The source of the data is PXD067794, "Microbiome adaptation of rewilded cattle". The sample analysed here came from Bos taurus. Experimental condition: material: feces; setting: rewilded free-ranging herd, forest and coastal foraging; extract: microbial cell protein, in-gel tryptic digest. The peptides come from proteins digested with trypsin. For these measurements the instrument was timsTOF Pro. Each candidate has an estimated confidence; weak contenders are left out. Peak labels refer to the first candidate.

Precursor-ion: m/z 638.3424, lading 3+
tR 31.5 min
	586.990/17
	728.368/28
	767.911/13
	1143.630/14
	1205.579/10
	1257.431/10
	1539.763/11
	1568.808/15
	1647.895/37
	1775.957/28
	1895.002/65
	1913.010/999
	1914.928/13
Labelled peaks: {"y10": 1143.630, "y13²⁺": 767.911, "y14": 1647.895, "y15": 1775.957, "b12²⁺": 728.368, "b13": 1568.808, "precursor": 1913.010}
Suggested sequence: HQLYIDETVKNNIPTK
Conf.: 90%
Mods: none | Chemical formula: C85H137N23O27 | Error: -0.0 ppm | Matched intensity: 90% | Precursor neutral mass: 1912.005 Da | Residues whose order the peaks leave open: Y4-D6, E7-N12, P14-K16